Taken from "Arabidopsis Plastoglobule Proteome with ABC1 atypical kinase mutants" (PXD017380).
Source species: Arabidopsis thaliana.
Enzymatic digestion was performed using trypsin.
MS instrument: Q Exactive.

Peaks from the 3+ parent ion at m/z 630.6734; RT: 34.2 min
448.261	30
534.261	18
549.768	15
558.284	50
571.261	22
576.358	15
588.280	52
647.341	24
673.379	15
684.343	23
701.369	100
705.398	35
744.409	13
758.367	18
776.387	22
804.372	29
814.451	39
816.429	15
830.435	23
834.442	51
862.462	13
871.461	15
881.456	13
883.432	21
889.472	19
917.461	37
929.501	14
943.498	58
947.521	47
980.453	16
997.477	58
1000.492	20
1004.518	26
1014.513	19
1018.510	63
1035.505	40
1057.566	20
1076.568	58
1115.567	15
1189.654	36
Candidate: KMEAQILELEEKFPGK 99%
Modifications: none
Explained intensity: 53%
Bond coverage: 9 of 15
Stretches of unproven order: M2-Q5, F13-K16
Assigned peaks:
448.261 y4
576.358 y5
705.398 y6
834.442 y7
947.521 y8
1076.568 y9
1189.654 y10
881.456 y15^2
588.280 b5
701.369 b6
814.451 b7
943.498 b8
816.429 y7-18
929.501 y8-18
571.261 b5-17
684.343 b6-17
673.379 a6
534.261 internal EEKF